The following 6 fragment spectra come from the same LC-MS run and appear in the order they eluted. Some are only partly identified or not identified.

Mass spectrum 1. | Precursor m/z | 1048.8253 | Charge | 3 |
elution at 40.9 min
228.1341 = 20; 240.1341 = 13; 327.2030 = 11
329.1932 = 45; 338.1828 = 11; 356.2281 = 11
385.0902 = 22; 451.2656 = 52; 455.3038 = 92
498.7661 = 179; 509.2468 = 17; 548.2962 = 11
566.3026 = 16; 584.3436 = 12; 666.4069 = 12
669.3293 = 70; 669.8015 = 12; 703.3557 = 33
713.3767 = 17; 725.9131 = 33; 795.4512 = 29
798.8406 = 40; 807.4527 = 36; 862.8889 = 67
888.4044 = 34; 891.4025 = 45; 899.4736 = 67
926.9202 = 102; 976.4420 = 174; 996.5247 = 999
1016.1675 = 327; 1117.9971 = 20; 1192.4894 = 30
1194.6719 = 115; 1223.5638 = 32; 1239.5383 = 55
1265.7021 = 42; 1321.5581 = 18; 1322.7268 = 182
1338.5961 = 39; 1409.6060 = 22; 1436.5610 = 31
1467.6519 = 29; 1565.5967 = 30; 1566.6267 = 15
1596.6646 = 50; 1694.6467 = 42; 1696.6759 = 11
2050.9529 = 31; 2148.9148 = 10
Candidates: no peptide assigned

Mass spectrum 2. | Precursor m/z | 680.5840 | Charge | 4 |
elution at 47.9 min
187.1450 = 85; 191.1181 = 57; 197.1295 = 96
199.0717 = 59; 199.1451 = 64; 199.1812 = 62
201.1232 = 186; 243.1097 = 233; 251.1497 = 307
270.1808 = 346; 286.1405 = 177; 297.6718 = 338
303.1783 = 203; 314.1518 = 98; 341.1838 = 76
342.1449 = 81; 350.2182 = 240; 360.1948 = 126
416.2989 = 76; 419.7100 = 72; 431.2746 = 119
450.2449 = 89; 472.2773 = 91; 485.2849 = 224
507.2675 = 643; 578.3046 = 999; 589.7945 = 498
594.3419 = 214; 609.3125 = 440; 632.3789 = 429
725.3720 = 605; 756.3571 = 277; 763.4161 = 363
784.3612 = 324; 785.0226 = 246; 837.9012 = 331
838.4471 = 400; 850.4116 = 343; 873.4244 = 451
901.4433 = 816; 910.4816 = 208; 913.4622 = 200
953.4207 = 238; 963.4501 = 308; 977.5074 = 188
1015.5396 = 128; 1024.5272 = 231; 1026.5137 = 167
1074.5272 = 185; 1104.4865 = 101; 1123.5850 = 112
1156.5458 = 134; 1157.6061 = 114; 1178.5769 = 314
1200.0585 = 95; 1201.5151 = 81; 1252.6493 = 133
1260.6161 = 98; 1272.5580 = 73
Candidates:
#1 LSLPGGSSTVQCPSMEEIHTAYKQR (0.60)
Interpreted peaks: 201.1232 b2, 297.6718 y4^2, 303.1783 y2, 431.2746 y3, 594.3419 y4, 837.9012 y14-H2O^2, 1200.0585 b23-H2O^2

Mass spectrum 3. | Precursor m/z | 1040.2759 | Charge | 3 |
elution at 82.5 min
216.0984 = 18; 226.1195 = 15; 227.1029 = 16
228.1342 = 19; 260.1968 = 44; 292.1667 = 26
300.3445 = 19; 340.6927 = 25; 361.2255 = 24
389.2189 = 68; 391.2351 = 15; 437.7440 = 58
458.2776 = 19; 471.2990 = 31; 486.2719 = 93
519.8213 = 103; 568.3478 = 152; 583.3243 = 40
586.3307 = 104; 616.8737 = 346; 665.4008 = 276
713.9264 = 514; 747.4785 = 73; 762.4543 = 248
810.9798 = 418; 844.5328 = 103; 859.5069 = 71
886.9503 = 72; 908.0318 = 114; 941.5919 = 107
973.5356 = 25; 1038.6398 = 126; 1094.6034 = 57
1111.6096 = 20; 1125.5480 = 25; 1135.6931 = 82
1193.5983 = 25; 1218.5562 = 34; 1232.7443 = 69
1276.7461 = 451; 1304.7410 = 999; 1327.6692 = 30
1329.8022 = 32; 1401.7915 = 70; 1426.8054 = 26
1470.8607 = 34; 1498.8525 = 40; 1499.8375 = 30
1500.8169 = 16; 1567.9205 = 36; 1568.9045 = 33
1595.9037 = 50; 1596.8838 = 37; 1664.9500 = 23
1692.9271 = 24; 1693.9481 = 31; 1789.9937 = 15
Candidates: unassigned

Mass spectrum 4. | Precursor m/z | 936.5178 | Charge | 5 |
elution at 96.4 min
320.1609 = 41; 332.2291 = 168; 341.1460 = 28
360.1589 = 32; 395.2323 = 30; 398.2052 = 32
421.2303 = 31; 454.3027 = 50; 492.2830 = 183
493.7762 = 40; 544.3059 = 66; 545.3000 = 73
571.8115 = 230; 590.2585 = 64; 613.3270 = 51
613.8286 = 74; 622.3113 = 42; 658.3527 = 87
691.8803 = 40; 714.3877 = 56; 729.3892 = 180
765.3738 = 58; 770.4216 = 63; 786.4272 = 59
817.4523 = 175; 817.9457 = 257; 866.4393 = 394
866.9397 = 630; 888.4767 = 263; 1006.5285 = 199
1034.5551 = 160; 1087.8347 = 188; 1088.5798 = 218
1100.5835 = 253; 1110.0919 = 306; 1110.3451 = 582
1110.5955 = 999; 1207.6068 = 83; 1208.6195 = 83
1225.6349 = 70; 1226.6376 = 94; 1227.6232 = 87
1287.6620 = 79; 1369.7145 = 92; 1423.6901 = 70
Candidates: not identified

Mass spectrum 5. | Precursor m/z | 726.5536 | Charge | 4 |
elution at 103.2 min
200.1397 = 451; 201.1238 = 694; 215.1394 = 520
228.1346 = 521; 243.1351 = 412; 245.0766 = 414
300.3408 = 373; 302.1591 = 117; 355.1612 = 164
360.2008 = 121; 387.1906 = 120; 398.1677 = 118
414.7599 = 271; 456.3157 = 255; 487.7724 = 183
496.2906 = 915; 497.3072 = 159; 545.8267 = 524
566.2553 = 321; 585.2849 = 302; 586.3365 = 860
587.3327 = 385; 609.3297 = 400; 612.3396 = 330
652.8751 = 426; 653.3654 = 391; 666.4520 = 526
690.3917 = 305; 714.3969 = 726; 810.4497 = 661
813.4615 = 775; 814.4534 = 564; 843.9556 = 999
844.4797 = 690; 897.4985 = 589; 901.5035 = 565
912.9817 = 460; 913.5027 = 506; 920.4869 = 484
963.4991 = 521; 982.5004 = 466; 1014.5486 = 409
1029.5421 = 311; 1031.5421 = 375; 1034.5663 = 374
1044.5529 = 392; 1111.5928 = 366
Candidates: none found

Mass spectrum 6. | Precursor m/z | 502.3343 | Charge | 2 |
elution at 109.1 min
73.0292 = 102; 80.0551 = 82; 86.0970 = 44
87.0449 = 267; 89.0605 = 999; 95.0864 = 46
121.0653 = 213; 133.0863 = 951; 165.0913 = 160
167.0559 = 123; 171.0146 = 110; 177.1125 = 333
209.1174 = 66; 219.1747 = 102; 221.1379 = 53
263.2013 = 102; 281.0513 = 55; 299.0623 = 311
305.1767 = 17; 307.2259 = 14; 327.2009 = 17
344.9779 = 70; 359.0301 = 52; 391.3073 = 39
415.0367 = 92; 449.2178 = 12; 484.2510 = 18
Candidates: no peptide assigned

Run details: The sample was prepared from Mus musculus. Sample details: material: nuclear extract; extract: GFP-trap immunoprecipitate. The proteins had been digested by trypsin. Note that the data were acquired on Q Exactive HF-X with HCD fragmentation.